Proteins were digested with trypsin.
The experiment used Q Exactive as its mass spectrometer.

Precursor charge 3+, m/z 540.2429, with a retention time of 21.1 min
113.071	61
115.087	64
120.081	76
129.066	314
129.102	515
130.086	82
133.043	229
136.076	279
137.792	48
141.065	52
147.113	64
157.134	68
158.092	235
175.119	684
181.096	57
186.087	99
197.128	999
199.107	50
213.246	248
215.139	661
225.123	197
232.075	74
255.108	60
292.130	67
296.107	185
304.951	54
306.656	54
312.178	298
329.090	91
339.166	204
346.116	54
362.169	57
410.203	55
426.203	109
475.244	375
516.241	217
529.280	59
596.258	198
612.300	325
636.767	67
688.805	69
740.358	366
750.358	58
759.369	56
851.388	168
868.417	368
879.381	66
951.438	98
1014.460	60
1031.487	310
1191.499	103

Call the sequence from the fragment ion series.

From precursor m/z 540.2429 and charge 3+, the neutral mass comes to 1617.707 Da.

Reading from the C-terminal end, the y series starts at water plus a proton (19.018):
y1 175.119: +156.101 = R
y2 312.178: +137.059 = H
y3 475.244: +163.066 = Y
y4 612.300: +137.056 = H
y5 740.358: +128.058 = Q
y6 868.417: +128.059 = Q
y7 1031.487: +163.070 = Y
y8 1191.499: +160.012 = C(+57.02)
Delta mass, final y ion to intact peptide (MH+): 427.22 = a gap (residues unknown)

Sequence with mass gaps: <427.22>C(cam)YQQHYHR.

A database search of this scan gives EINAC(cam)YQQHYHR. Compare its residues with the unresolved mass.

Gap 427.22 -> EINA (427.207)
The peptide's calculated mass is 1617.711 Da.

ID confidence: confident
Identified fragments: Imm-C(cam) 133.043; Imm-Y 136.076; y1-17 158.092; y1 175.119; NA internal 186.087; a2 215.139; b2-18 225.123; AC(cam) internal 232.075; YQ internal 292.130; y4^2 306.656; y2 312.178; b3-18 339.166; NAC(cam) internal 346.116; y5-17^2 362.169; b4-18 410.203; y6-17^2 426.203; y3 475.244; y7^2 516.241; y8^2 596.258; y4 612.300; y10^2 688.805; y5 740.358; y6-17 851.388; y6 868.417; b7 879.381; y7-17 1014.460; y7 1031.487; y8 1191.499